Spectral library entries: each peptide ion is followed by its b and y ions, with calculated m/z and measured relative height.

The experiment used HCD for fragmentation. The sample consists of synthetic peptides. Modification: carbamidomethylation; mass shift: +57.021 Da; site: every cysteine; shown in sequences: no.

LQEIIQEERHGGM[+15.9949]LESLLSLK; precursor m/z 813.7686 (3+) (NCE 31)
147.113[247] <y1+>
242.150[1000] <b2+>
260.197[127] <y2+>
347.229[269] <y3+>
371.193[870] <b3+>
460.313[92] <y4+>
484.277[295] <b4+>
660.429[77] <y6+>
728.901[105] <y13++>
793.422[231] <y14++>
857.943[143] <y15++>
921.973[285] <y16++>
978.515[438] <y17++>
990.496[82] <b17++>
1035.057[232] <y18++>
1090.554[86] <b19++>
1099.578[550] <y19++>

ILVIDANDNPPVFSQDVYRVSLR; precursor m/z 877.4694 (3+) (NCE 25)
175.119[12] <y1+>
227.175[499] <b2+>
326.244[409] <b3+>
439.328[79] <b4+>
554.355[71] <b5+>
611.831[27] <y10++>
625.392[40] <b6+>
685.365[53] <y11++>
783.425[75] <y13++>
831.952[676] <y14++>
854.462[44] <b8+>
888.973[355] <y15++>
892.536[11] <y7+>
946.487[215] <y16++>
968.505[38] <b9+>
1003.508[430] <y17++>
1039.027[356] <y18++>
1096.540[1000] <y19++>
1153.082[711] <y20++>
1202.616[446] <y21++>
1259.158[23] <y22++>

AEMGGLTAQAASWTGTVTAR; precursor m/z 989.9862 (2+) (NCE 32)
175.119[139] <y1+>
201.087[204] <b2+>
246.156[69] <y2+>
332.127[41] <b3+>
347.204[196] <y3+>
389.149[29] <b4+>
446.170[94] <b5+>
446.272[83] <y4+>
547.320[50] <y5+>
559.254[98] <b6+>
604.341[291] <y6+>
660.302[83] <b7+>
705.389[377] <y7+>
731.339[76] <b8+>
859.398[46] <b9+>
891.468[366] <y8+>
930.435[57] <b10+>
978.500[761] <y9+>
1001.472[18] <b11+>
1049.537[883] <y10+>
1120.575[1000] <y11+>
1248.633[894] <y12+>
1319.670[827] <y13+>
1420.718[956] <y14+>
1533.802[87] <y15+>
1590.823[89] <y16+>
1647.845[109] <y17+>
1778.885[29] <y18+>

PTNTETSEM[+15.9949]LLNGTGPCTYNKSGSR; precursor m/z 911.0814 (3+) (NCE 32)
175.119[77] <y1+>
199.108[98] <b2+>
313.151[124] <b3+>
406.204[151] <y4+>
406.206[151] <y7++>
534.299[68] <y5+>
543.241[86] <b5+>
613.783[154] <y11++>
648.342[80] <y6+>
692.817[61] <y13++>
912.453[1000] <y8+>
1169.537[102] <y10+>
1226.558[134] <y11+>
1384.627[145] <y13+>
1498.670[80] <y14+>